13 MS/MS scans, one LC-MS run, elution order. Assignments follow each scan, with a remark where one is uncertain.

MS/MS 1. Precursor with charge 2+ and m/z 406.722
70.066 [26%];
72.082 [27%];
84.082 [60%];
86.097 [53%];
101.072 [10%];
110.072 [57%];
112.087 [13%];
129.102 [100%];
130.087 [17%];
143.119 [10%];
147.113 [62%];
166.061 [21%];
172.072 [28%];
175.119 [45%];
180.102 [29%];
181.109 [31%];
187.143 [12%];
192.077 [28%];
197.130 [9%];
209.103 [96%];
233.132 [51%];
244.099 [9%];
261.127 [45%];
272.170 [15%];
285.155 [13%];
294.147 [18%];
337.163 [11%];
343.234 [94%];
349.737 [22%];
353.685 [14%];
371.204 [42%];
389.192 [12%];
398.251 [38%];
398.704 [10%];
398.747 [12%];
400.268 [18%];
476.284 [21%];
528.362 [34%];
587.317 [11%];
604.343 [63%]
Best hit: AHQVTTR, near certain
Matched peaks: 175.119 = y1+ | 476.284 = y4+ | 604.343 = y5+ | 371.204 = y6++ | 209.103 = b2+ | 337.163 = b3+ | 587.317 = y5-NH3+ | 181.109 = a2+ | 72.082 = immonium V | 101.072 = immonium Q | 110.072 = immonium H | 112.087 = immonium R-NH3

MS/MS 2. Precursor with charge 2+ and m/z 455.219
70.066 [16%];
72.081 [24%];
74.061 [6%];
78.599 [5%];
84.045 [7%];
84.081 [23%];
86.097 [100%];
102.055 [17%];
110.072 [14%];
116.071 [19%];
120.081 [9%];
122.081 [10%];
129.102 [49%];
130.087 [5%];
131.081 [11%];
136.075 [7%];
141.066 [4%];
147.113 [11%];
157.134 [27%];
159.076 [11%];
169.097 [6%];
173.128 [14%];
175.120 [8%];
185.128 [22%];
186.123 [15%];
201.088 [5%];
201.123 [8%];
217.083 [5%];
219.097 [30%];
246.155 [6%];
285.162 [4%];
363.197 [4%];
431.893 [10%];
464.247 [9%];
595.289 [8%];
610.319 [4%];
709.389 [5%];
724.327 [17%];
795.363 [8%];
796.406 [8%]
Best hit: ASESSFGKP, very likely
Matched peaks: 116.071 = y1+ | 159.076 = b2+ | 141.066 = b2-H2O+ | 131.081 = a2+ | 70.066 = immonium P | 84.045 = immonium E-H2O | 84.081 = immonium K-NH3 | 102.055 = immonium E | 120.081 = immonium F

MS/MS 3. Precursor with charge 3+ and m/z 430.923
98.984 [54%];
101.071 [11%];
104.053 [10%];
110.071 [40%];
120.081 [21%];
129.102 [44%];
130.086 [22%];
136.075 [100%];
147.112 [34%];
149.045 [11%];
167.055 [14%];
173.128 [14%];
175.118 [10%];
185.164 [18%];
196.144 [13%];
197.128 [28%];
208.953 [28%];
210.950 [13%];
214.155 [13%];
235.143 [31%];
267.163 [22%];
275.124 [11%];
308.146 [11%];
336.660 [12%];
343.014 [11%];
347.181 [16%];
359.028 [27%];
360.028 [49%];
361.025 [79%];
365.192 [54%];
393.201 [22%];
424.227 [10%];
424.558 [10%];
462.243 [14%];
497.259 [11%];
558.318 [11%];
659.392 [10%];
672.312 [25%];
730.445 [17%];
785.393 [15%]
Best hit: HINPVAASLIQK, very likely
Matched peaks: 147.112 = y1+ | 730.445 = y7+ | 365.192 = b3+ | 462.243 = b4+ | 129.102 = y1-H2O+ | 130.086 = y1-NH3+ | 347.181 = b3-H2O+ | 101.071 = immonium Q | 110.071 = immonium H

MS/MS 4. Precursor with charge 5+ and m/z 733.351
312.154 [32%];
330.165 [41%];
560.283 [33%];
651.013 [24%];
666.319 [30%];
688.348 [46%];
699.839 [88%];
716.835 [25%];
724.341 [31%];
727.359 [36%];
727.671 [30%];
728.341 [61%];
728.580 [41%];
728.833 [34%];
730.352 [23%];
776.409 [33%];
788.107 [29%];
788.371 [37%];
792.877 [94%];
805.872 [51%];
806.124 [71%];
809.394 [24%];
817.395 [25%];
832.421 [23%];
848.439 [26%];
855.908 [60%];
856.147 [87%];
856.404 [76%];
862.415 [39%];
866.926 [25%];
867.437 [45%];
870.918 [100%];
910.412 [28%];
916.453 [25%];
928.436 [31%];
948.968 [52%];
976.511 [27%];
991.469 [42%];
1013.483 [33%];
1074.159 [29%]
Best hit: LESIASVFKDHAEEGTSEDGTKPDEKSSDQGLQK, toss-up
Matched peaks: 688.348 = y6+ | 862.415 = y8+ | 560.283 = y10++ | 666.319 = y12++ | 809.394 = y15++ | 866.926 = y16++ | 1074.159 = y30+++ | 330.165 = b3+ | 312.154 = b3-H2O+

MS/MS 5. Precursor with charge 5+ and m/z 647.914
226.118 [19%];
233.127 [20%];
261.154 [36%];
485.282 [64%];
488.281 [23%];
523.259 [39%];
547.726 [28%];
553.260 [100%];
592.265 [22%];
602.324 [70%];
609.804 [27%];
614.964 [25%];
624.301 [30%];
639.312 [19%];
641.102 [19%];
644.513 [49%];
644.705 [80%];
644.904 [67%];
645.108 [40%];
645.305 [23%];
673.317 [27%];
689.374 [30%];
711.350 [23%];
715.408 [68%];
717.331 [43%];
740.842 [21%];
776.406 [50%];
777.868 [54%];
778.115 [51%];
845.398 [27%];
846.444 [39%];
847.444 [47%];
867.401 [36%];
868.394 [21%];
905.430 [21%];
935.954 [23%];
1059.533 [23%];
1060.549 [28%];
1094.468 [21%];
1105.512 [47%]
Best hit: KFENRDQYSHLLSDHFLPYQGHNSFR, very likely
Matched peaks: 523.259 = y4+ | 717.331 = y6+ | 845.398 = y7+ | 1105.512 = y9+ | 553.260 = y9++ | 609.804 = y10++ | 867.401 = b14++ | 935.954 = b15++ | 624.301 = b15+++ | 673.317 = b16+++ | 644.513 = precursor-NH3^5
Probable co-eluting peptide: M[+15.9949]SMKEVDEQMLNVQNK, charge 3, m/z 647.30; its peaks: 261.154 = y2+ | 488.281 = y4+ | 602.324 = y5+ | 715.408 = y6+ | 846.444 = y7+

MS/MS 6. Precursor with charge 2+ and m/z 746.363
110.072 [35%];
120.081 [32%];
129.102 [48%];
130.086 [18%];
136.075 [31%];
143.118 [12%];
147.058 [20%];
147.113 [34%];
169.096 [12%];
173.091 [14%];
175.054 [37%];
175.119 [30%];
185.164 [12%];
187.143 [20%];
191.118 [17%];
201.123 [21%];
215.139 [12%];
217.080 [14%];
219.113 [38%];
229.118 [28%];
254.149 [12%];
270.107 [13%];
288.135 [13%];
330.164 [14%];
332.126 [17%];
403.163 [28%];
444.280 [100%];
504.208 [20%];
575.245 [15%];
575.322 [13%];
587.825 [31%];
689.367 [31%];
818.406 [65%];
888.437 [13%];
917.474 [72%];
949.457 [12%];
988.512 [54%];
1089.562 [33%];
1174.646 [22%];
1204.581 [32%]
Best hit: ACLDTAVENMPSLK, near certain
Matched peaks: 147.113 = y1+ | 444.280 = y4+ | 575.322 = y5+ | 689.367 = y6+ | 818.406 = y7+ | 917.474 = y8+ | 988.512 = y9+ | 1089.562 = y10+ | 1204.581 = y11+ | 175.054 = b2+ | 288.135 = b3+ | 403.163 = b4+ | 504.208 = b5+ | 575.245 = b6+ | 129.102 = y1-H2O+ | 130.086 = y1-NH3+ | 147.058 = a2+ | 173.091 = int. TA | 201.123 = int. SL | 217.080 = int. DT | 229.118 = int. LD | 330.164 = int. LDT | 332.126 = int. CLD

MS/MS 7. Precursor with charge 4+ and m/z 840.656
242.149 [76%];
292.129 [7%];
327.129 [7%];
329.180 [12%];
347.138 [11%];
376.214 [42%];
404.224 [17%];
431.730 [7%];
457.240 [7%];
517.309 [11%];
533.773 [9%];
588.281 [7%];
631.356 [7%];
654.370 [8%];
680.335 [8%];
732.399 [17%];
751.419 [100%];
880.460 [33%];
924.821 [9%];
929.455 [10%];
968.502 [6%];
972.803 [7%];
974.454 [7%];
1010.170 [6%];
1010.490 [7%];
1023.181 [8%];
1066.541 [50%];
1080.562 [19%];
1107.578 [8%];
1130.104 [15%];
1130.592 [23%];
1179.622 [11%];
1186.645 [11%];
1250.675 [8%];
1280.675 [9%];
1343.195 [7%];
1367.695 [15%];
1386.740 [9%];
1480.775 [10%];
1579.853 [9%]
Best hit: SDLQMAVLSFEKDDDHNGHIDFITAASNLR, toss-up
Matched peaks: 631.356 = y6+ | 732.399 = y7+ | 1107.578 = y10+ | 972.803 = y26+++
Probable co-eluting peptide: LQSQMSGQQLVEQSHVVLSTLWEPHITQR, charge 4, m/z 840.68; its peaks: 242.149 = b2+ | 329.180 = b3+ | 404.224 = y3+ | 457.240 = b4+ | 517.309 = y4+ | 588.281 = b5+ | 654.370 = y5+ | 751.419 = y6+ | 880.460 = y7+ | 1066.541 = y8+ | 1179.622 = y9+ | 1280.675 = y10+ | 1579.853 = y13+

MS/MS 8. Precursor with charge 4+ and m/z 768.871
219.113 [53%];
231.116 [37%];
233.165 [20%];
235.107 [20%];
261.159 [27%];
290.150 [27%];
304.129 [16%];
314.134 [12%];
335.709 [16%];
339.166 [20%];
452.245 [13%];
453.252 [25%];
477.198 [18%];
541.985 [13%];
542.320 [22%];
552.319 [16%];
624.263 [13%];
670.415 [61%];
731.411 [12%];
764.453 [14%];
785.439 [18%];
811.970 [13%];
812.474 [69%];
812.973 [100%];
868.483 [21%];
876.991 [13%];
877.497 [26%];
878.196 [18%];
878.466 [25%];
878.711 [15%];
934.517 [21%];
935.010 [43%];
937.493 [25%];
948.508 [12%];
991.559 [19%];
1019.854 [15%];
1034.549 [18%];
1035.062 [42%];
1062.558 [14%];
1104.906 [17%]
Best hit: AFALNDLDDYEKHFTVMNYDPDVVLK, toss-up
Matched peaks: 670.415 = y6+ | 335.709 = y6++ | 785.439 = y7+ | 948.508 = y8+ | 1062.558 = y9+ | 219.113 = b2+ | 290.150 = b3+

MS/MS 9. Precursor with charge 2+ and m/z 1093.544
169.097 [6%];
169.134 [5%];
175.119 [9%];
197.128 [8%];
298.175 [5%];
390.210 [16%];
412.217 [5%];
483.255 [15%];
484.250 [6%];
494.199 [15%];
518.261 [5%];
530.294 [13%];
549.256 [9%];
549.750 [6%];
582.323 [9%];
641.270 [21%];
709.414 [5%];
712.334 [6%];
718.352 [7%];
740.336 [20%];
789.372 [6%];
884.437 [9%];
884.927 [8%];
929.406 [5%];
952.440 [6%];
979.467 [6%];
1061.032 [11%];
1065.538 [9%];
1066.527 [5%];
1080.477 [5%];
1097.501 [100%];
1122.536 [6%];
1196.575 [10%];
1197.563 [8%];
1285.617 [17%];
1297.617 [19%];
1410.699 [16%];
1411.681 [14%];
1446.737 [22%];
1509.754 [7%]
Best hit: [+42.0106]-AQHDFVPAWLNFSTPQSAK, very likely
Matched peaks: 530.294 = y5+ | 1446.737 = y13+ | 494.199 = b4+ | 641.270 = b5+ | 740.336 = b6+
Probable co-eluting peptide: M[+15.9949]KEIAEAYLGYPVTNAVITVPAYFNDSQR, charge 3, m/z 1092.88; its peaks: 175.119 = y1+ | 390.210 = y3+ | 518.261 = b4+ | 929.406 = y7+ | 952.440 = b8+ | 1097.501 = y9+ | 1196.575 = y10+ | 1285.617 = b11+ | 1297.617 = y11+ | 1410.699 = y12+

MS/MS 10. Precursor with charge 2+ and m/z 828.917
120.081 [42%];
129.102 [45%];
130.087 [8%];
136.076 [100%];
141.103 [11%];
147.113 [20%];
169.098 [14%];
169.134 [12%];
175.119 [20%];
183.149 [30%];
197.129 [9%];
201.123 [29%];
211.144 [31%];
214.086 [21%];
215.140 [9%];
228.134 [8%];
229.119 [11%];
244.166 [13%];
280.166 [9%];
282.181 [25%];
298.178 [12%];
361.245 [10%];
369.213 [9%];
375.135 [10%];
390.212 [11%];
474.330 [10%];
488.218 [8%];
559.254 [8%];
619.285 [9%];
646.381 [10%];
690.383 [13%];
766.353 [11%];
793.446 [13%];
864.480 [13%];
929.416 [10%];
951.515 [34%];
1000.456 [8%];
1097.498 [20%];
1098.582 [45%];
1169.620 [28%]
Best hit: SCSPLAFSAFGDLTIK, near certain
Matched peaks: 147.113 = y1+ | 361.245 = y3+ | 474.330 = y4+ | 646.381 = y6+ | 793.446 = y7+ | 864.480 = y8+ | 951.515 = y9+ | 1098.582 = y10+ | 1169.620 = y11+ | 690.383 = y13++ | 375.135 = b4+ | 488.218 = b5+ | 559.254 = b6+ | 129.102 = y1-H2O+ | 130.087 = y1-NH3+ | 280.166 = int. SPL-H2O | 282.181 = int. PLA | 298.178 = int. SPL | 369.213 = int. SPLA | 120.081 = immonium F

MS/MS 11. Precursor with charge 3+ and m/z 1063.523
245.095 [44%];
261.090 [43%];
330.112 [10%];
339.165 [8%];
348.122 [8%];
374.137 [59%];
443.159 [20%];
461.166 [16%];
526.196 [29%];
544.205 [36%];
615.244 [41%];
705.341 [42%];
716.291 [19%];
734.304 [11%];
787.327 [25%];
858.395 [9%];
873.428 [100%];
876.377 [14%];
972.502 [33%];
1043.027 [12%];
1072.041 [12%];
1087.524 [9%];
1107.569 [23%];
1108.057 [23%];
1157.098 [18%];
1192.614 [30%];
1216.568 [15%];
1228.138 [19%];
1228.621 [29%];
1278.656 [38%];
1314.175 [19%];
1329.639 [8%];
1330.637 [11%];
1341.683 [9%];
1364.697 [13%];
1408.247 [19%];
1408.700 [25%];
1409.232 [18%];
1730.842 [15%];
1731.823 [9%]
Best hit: [+42.0106]-AMESTATAAVAAELVSADKIEDVPAPSTSADK, near certain
Matched peaks: 705.341 = y7+ | 873.428 = y9+ | 972.502 = y10+ | 1087.524 = y11+ | 1216.568 = y12+ | 1329.639 = y13+ | 1730.842 = y17+ | 1072.041 = y21++ | 1107.569 = y22++ | 1157.098 = y23++ | 1192.614 = y24++ | 1228.138 = y25++ | 1278.656 = y26++ | 1314.175 = y27++ | 1364.697 = y28++ | 245.095 = b2+ | 374.137 = b3+ | 461.166 = b4+ | 734.304 = b7+ | 876.377 = b9+ | 1731.823 = b18+ | 443.159 = b4-H2O+ | 544.205 = b5-H2O+ | 615.244 = b6-H2O+ | 716.291 = b7-H2O+ | 787.327 = b8-H2O+ | 261.090 = int. ME | 330.112 = int. MES-H2O | 348.122 = int. MES | 1330.637 = y13+ 13C

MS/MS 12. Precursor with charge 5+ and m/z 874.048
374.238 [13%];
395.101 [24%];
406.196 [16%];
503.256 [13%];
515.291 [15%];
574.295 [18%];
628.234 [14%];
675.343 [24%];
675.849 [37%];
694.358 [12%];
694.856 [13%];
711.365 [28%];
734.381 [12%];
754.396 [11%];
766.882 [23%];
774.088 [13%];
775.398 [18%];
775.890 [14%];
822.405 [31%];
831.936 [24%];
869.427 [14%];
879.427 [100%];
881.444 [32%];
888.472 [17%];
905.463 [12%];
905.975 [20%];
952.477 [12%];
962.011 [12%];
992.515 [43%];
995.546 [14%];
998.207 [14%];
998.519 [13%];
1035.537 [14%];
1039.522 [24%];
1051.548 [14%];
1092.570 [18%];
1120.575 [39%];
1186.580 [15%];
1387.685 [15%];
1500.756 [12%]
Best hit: NQDATVYVGGLDEKVSEPLLWELFLQAGPVVNTHMPKDR, toss-up
Matched peaks: 515.291 = y4+ | 675.849 = y12++ | 711.365 = y13++ | 775.398 = y14++ | 831.936 = y15++ | 905.463 = y16++ | 962.011 = y17++ | 766.882 = y14-NH3++
Probable co-eluting peptide: ELYIDPSKVDNLLQLGFTAQEAR, charge 3, m/z 874.12; its peaks: 406.196 = b3+ | 503.256 = y4+ | 574.295 = y5+ | 822.405 = y7+ | 879.427 = y8+ | 992.515 = y9+ | 1120.575 = y10+

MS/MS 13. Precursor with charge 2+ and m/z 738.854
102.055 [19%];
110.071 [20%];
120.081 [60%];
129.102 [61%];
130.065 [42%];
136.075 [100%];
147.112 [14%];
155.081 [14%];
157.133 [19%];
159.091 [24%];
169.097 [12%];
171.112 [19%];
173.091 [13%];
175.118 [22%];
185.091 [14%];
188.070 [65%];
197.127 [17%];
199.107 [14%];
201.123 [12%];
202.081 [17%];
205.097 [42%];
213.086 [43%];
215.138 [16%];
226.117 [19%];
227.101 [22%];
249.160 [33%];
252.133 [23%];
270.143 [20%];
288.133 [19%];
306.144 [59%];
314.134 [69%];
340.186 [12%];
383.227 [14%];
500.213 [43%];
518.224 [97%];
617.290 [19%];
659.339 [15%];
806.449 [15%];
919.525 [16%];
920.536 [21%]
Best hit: NSPATLFEVPDTW, very likely
Matched peaks: 205.097 = y1+ | 306.144 = y2+ | 518.224 = y4+ | 617.290 = y5+ | 202.081 = b2+ | 288.133 = y2-H2O+ | 500.213 = y4-H2O+ | 252.133 = int. PAT-H2O | 270.143 = int. PAT | 314.134 = int. PDT | 383.227 = int. PATL | 659.339 = int. PATLFE | 102.055 = immonium E | 120.081 = immonium F | 159.091 = immonium W

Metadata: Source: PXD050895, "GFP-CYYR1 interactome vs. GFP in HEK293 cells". The sample was obtained from Homo sapiens. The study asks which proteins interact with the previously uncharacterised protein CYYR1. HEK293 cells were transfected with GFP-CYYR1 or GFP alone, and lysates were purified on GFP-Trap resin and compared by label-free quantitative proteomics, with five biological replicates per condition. Sample details: strain: HEK293; material: cell lysate; extract: GFP-Trap affinity pull-down. Peptides were generated by digestion with trypsin. Spectra from Q Exactive HF-X, fragmentation method HCD.